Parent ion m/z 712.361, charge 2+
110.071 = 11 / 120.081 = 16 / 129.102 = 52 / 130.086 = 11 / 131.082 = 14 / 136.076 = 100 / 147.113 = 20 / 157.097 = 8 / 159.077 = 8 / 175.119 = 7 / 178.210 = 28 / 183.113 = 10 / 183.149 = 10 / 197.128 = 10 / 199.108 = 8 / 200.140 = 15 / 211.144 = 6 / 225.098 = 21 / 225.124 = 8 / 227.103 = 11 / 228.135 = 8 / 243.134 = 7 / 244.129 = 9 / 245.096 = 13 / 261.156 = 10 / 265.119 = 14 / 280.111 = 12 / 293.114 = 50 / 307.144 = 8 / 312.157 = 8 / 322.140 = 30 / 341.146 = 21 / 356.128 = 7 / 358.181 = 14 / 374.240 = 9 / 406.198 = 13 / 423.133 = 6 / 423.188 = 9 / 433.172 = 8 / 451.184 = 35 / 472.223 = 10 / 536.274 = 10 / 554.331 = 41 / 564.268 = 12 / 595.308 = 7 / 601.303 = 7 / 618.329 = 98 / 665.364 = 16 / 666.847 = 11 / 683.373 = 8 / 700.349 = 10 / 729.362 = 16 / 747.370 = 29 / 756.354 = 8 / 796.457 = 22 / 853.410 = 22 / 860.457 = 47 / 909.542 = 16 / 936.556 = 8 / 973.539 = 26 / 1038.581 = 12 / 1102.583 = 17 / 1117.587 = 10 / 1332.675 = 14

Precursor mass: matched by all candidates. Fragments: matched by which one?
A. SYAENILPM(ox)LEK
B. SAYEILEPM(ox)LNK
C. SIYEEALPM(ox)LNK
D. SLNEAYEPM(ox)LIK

B, which is SAYEILEPM(ox)LNK. b and y ions matched in the spectrum: 6 for A, 12 for B, 4 for C and 1 for D.

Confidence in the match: 99%
Fragment matches:
129.102  y1-H2O
130.086  y1-NH3
131.082  a2
136.076  imm. Y
147.113  y1
159.077  b2
199.108  int EP-CO
200.140  int LN-CO
225.124  int EI-H2O
227.103  int EP
228.135  int LN
243.134  int EI
244.129  y2-NH3
245.096  int PM(ox)
261.156  y2
265.119  int YE-CO
293.114  int YE
322.140  b3
358.181  int PM(ox)L
374.240  y3
406.198  int YEI
423.188  a4
433.172  b4-H2O
451.184  b4
472.223  int PM(ox)LN
536.274  a5
554.331  y5-CH4SO
564.268  b5
601.303  y5-NH3
618.329  y5
683.373  y6-CH4SO
729.362  y6-H2O
747.370  y6
796.457  y7-CH4SO
860.457  y7
909.542  y8-CH4SO
973.539  y8
1038.581  y9-CH4SO
1102.583  y9